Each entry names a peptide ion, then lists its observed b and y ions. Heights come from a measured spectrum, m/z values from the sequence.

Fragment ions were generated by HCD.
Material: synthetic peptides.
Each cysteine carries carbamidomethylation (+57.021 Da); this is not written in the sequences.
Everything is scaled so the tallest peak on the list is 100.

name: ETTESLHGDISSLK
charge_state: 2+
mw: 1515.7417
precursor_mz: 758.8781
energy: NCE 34
mzs: [147.11,231.10,260.20,332.15,347.23,428.73,434.26,461.19,485.27,528.79,542.25,547.34,548.22,593.31,643.83,661.30,662.37,694.36,719.39,798.36,855.38,856.45,969.54,970.41,1056.57,1083.50,1170.53,1185.61,1257.56,1286.66,1370.64]
intensities: [53,18,25,4,25,22,25,6,7,12,7,32,6,6,23,3,8,13,88,16,3,100,26,24,47,9,6,13,13,19,4]
label: ["y1","b2","y2","b3","y3","y8 2+","y4","b4","y9 2+","y10 2+","b10 2+","y5","b5","y11 2+","y12 2+","b6","y6","y13 2+","y7","b7","b8","y8","y9","b9","y10","b10","b11","y11","b12","y12","b13"]

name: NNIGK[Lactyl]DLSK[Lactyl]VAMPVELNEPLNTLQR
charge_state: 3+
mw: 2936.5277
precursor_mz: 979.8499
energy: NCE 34
mzs: [175.12,229.09,300.16,342.18,607.32,827.43,827.44,841.49,1084.57,1097.56,1197.66,1326.70,1522.82]
intensities: [80,13,20,30,10,14,14,100,41,14,18,14,52]
label: ["y1","b2","b5 2+","b3","b10 2+","b7","y14 2+","y7","y9","b19 2+","y10","y11","y13"]

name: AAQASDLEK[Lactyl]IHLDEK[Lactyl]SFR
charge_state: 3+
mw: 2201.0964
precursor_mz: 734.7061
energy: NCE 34
mzs: [143.08,175.12,271.14,322.19,342.18,409.22,552.28,708.88,738.38,853.41,930.97,966.49,1099.56,1103.55,1216.63]
intensities: [11,100,16,10,3,4,7,7,9,17,6,20,30,34,15]
label: ["b2","y1","b3","y2","b4","y3","y8 2+","y10 2+","y5","y6","y14 2+","y7","b10","y8","y9"]

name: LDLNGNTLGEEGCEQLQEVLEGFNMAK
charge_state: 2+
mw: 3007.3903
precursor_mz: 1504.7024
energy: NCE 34
mzs: [147.11,218.15,229.12,342.20,349.19,463.23,513.27,610.30,667.32,728.36,796.37,909.45,1008.52,1137.56,1248.57,1265.62,1378.70,1502.64]
intensities: [9,15,26,9,23,38,8,22,100,9,45,66,27,25,15,14,11,8]
label: ["y1","y2","b2","b3","y3","y4","b5","y5","y6","b7","y7","y8","y9","y10","y22 2+","y11","y12","b14"]

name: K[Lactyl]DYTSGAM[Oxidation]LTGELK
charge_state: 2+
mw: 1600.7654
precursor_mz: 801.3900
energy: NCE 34
mzs: [147.11,260.20,316.15,389.24,446.26,468.25,479.21,511.76,547.31,580.26,660.39,667.29,724.31,795.35,807.43,878.47,935.49,942.39,1022.52,1123.57,1286.63,1401.66]
intensities: [17,19,100,3,29,2,60,1,32,7,18,2,3,3,10,8,28,2,48,34,24,12]
label: ["y1","y2","b2","y3","y4","y9 2+","b3","y10 2+","y5","b4","y6","b5","b6","b7","y7","y8","y9","b8","y10","y11","y12","y13"]

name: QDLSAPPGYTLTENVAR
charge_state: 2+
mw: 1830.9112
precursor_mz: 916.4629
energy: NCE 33
mzs: [175.12,244.09,345.22,357.18,515.25,588.31,689.36,802.44]
intensities: [49,4,8,8,3,29,100,82]
label: ["y1","b2","y3","b3","b5","y5","y6","y7"]

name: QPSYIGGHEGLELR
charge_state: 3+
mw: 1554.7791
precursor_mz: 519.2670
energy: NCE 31
mzs: [175.12,226.12,265.67,288.20,294.18,417.25,427.23,455.74,476.21,484.25,540.79,570.28,587.35,589.30,622.33,665.84,714.37,716.39,840.40,853.45,910.47,967.50,1243.64]
intensities: [54,3,1,35,11,9,25,24,20,92,100,6,58,2,11,23,4,45,1,1,3,20,1]
label: ["y1","b2","y4 2+","y2","y5 2+","y3","y7 2+","y8 2+","b4","y9 2+","y10 2+","b11 2+","y5","b5","y11 2+","y12 2+","y13 2+","y6","b8","y7","y8","y9","y11"]

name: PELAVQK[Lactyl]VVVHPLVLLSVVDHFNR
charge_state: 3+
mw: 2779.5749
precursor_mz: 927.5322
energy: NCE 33
mzs: [175.12,227.10,340.19,411.22,510.29,573.29,636.87,638.35,688.32,754.93,787.38,791.47,823.46,838.47,886.45,922.53,937.54,972.06,973.48,1036.60,1072.12,1086.57,1136.15,1185.69,1199.65,1221.20,1277.75,1298.72,1508.86,1645.92,1744.99,1844.05]
intensities: [54,100,63,65,21,66,7,9,14,15,22,6,9,13,9,8,9,10,42,13,16,26,11,12,33,15,6,15,91,21,6,6]
label: ["y1","b2","b3","b4","b5","y4","b11 2+","b6","y5","y13 2+","y6","b14 2+","y14 2+","b7","y7","y16 2+","b8","y17 2+","y8","b9","y18 2+","y9","y19 2+","y20 2+","y10","y21 2+","y22 2+","y11","y13","y14","y15","y16"]

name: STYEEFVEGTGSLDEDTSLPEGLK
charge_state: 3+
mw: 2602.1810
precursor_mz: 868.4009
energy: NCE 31
mzs: [147.11,189.09,260.20,317.22,352.15,372.22,446.26,481.19,543.31,610.24,656.40,658.83,743.43,757.30,781.38,809.89,844.48,856.37,959.50,985.41,1042.44,1088.55,1203.57,1316.66,1403.69,1460.71,1561.76]
intensities: [29,8,3,16,5,1,6,10,100,14,18,1,25,13,4,1,22,8,26,3,2,13,26,6,2,2,1]
label: ["y1","b2","y2","y3","b3","y7 2+","y4","b4","y5","b5","y6","y12 2+","y7","b6","y15 2+","y16 2+","y8","b7","y9","b8","b9","y10","y11","y12","y13","y14","y15"]

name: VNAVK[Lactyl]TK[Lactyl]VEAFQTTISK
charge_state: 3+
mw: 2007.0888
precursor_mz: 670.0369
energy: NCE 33
mzs: [147.11,214.12,234.14,285.16,339.20,343.20,347.23,384.22,412.73,443.26,448.28,549.32,557.31,584.34,592.83,662.36,677.38,685.39,730.39,812.94,824.45,885.50,895.49,984.57,1024.53,1113.61,1123.60,1323.72,1424.76]
intensities: [26,62,48,70,13,2,23,27,5,8,34,56,2,37,6,5,48,20,6,3,76,29,76,7,100,5,47,7,9]
label: ["y1","b2","y2","b3","y6 2+","b6 2+","y3","b4","y7 2+","b7 2+","y4","y5","b9 2+","b5","b10 2+","y11 2+","y6","b6","b12 2+","y13 2+","y7","b7","y8","b8","y9","b9","y10","y11","y12"]

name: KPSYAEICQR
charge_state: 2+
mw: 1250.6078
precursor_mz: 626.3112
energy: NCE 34
mzs: [175.12,226.15,303.18,313.19,463.21,562.26,576.29,676.33,705.33,776.37,789.41,939.44,949.44,1026.47,1123.52]
intensities: [23,20,4,2,8,15,15,2,17,33,2,34,4,68,100]
label: ["y1","b2","y2","b3","y3","y9 2+","y4","b6","y5","y6","b7","y7","b8","y8","y9"]

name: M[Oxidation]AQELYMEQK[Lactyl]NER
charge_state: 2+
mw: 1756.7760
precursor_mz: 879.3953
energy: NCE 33
mzs: [175.12,219.08,304.16,347.14,418.20,476.18,589.27,618.32,746.38,752.33,875.42,1006.46,1169.53,1282.61,1411.65,1539.71,1610.75]
intensities: [13,19,5,38,13,23,8,15,26,4,36,70,100,47,36,10,4]
label: ["y1","b2","y2","b3","y3","b4","b5","y4","y5","b6","y6","y7","y8","y9","y10","y11","y12"]